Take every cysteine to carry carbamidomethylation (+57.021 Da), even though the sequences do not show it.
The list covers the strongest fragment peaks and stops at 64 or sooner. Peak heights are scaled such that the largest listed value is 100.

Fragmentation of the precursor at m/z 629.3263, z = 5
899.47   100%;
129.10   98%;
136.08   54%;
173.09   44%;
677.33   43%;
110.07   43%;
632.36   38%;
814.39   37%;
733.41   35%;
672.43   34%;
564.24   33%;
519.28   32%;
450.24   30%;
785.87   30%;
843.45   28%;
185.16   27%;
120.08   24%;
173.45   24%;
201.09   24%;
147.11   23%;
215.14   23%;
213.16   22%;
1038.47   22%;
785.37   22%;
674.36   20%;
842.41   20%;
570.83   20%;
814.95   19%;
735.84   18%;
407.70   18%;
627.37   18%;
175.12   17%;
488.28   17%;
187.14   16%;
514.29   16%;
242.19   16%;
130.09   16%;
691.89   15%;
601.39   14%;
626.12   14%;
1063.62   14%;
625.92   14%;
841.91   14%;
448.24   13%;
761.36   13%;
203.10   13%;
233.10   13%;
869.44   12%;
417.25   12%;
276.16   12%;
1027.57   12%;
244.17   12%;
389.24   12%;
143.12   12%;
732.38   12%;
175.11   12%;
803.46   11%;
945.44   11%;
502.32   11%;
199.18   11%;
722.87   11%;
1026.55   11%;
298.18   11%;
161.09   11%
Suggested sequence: RYDEIHPLKYEDSNEILKPQWAIER - very high
PTMs: none
Theoretical neutral mass: 3141.5883 Da
Explained intensity: 38%
Bonds covered: 13 of 24
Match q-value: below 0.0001
Taxon: Sulfurospirillum multivorans
Residues the ladder does not order: R1-E4, P7-E11, D12-N14, P19-Q20, I23-E24
Peaks accounted for: 110.07 H immonium | 136.08 Y immonium | 175.12 y1 | 407.70 b6²⁺ | 417.25 y3 | 450.24 y7²⁺ | 488.28 y4 | 514.29 y8²⁺ | 564.24 b4 | 570.83 y9²⁺ | 625.92 precursor-NH3⁵⁺ | 626.12 precursor-NH3⁵⁺+i | 627.37 y10²⁺ | 674.36 y5 | 677.33 b5 | 691.89 y11²⁺ | 722.87 b11²⁺ | 814.39 b6 | 899.47 y7 | 945.44 b15²⁺ | 1027.57 y8

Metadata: The study's record names Sulfurospirillum multivorans and Sulfurospirillum cavolei NBRC 109482. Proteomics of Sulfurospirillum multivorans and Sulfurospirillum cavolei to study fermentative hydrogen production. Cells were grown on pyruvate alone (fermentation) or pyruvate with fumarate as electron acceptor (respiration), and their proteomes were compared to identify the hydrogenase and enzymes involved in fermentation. Conditions of this sample: material: cells; extract: crude extract, short SDS gel cleanup. The peptides come from proteins digested with trypsin. Instrument: Orbitrap Fusion; fragmentation: HCD.